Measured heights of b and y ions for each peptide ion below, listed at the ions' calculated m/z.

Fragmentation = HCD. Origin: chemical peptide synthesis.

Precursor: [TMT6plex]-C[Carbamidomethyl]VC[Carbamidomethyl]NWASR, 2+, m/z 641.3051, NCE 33
(1107.491, 20) "b7"
(1020.459, 31) "b6"
(949.422, 33) "b5"
(892.409, 42) "y7"
(793.341, 27) "y6"
(763.343, 79) "b4"
(649.300, 32) "b3"
(633.310, 47) "y5"
(519.267, 20) "y4"
(489.269, 45) "b2"
(390.201, 72) "b1"
(333.188, 15) "y3"
(262.151, 16) "y2"
(175.119, 100) "y1"

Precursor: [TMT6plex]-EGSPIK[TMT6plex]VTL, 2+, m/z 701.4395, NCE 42
(1043.666, 12) "y8"
(986.645, 8) "y7"
(899.613, 25) "y6"
(802.560, 3) "y5"
(713.403, 42) "b5"
(689.476, 30) "y4"
(635.892, 12) "b8 2+"
(600.319, 7) "b4"
(585.368, 32) "b7 2+"
(535.834, 100) "b6 2+"
(522.337, 20) "y8 2+"
(503.266, 95) "b3"
(416.234, 39) "b2"
(359.213, 69) "b1"
(332.218, 7) "y3"
(233.150, 4) "y2"

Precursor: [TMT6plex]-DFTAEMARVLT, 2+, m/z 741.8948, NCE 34
(1138.593, 25) "y10"
(995.471, 12) "b7"
(991.524, 12) "y9"
(924.433, 19) "b6"
(890.476, 12) "y8"
(793.393, 62) "b5"
(690.397, 25) "y6"
(682.366, 50) "b10 2+"
(664.350, 19) "b4"
(625.824, 31) "b9 2+"
(593.313, 19) "b3"
(576.289, 100) "b8 2+"
(492.266, 19) "b2"
(345.197, 81) "b1"
(233.150, 12) "y2"

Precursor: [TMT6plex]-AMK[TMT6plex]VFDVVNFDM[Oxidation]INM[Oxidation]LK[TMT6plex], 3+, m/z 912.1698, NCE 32
(1462.849, 2) "b9"
(1348.806, 4) "b8"
(1272.653, 1) "y8"
(1249.738, 5) "b7"
(1150.669, 7) "b6"
(1125.585, 3) "y7"
(1123.575, 1) "b15 2+"
(1050.057, 3) "b14 2+"
(1035.643, 2) "b5"
(1010.558, 3) "y6"
(993.036, 5) "b13 2+"
(936.494, 16) "b12 2+"
(888.574, 2) "b4"
(862.976, 50) "b11 2+"
(805.462, 14) "b10 2+"
(789.506, 2) "b3"
(750.438, 19) "y4"
(731.928, 44) "b9 2+"
(674.907, 42) "b8 2+"
(636.830, 2) "y8 2+"
(636.395, 7) "y3"
(625.373, 41) "b7 2+"
(575.838, 100) "b6 2+"
(518.325, 6) "b5 2+"
(489.360, 18) "y2"
(444.791, 7) "b4 2+"
(432.248, 2) "b2"
(395.257, 4) "b3 2+"
(376.276, 29) "y1"
(375.723, 2) "y4 2+"
(301.207, 3) "b1"

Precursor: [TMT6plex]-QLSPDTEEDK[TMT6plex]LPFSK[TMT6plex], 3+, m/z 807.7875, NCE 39
(1244.584, 15) "b9"
(1177.771, 2) "y6"
(1129.557, 6) "b8"
(1032.567, 6) "y14 2+"
(1000.515, 5) "b7"
(980.027, 1) "b13 2+"
(976.025, 6) "y13 2+"
(932.509, 12) "y12 2+"
(883.982, 1) "y11 2+"
(871.472, 3) "b6"
(857.967, 13) "b11 2+"
(826.469, 14) "y10 2+"
(820.513, 15) "y5"
(801.425, 23) "b10 2+"
(775.945, 2) "y9 2+"
(770.425, 22) "b5"
(711.424, 6) "y8 2+"
(707.429, 100) "y4"
(646.903, 7) "y7 2+"
(610.376, 10) "y3"
(589.389, 49) "y6 2+"
(558.345, 48) "b3"
(471.313, 44) "b2"
(463.308, 28) "y2"
(376.276, 25) "y1"
(358.229, 92) "b1"
(354.218, 2) "y4 2+"

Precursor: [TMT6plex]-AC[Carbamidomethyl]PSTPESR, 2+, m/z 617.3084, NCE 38
(972.466, 39) "b7"
(933.409, 26) "y8"
(773.379, 46) "y7"
(746.370, 50) "b5"
(645.323, 13) "b4"
(589.294, 6) "y5"
(488.246, 14) "y4"
(461.238, 50) "b2"
(301.207, 40) "b1"
(262.151, 100) "y2"
(175.119, 38) "y1"

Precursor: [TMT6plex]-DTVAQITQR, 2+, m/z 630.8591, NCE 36
(1086.599, 13) "b8"
(958.541, 11) "b7"
(916.521, 54) "y8"
(857.493, 28) "b6"
(815.473, 17) "y7"
(744.409, 100) "b5"
(716.405, 42) "y6"
(645.368, 6) "y5"
(616.350, 65) "b4"
(545.313, 46) "b3"
(517.309, 18) "y4"
(446.245, 26) "b2"
(404.225, 8) "y3"
(345.197, 29) "b1"
(303.178, 7) "y2"
(175.119, 59) "y1"

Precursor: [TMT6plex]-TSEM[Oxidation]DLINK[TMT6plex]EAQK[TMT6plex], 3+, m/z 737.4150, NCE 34
(1175.715, 9) "y6"
(1061.672, 3) "y5"
(940.514, 5) "y12 2+"
(922.439, 5) "b6"
(917.985, 6) "b12 2+"
(853.955, 4) "b11 2+"
(832.476, 4) "y10 2+"
(818.437, 10) "b10 2+"
(809.355, 19) "b5"
(758.959, 19) "y9 2+"
(753.916, 6) "b9 2+"
(704.414, 30) "y4"
(701.445, 100) "y8 2+"
(644.903, 16) "y7 2+"
(588.361, 37) "y6 2+"
(575.371, 41) "y3"
(547.292, 24) "b3"
(531.340, 22) "y5 2+"
(504.334, 21) "y2"
(418.250, 13) "b2"
(376.276, 37) "y1"
(331.218, 26) "b1"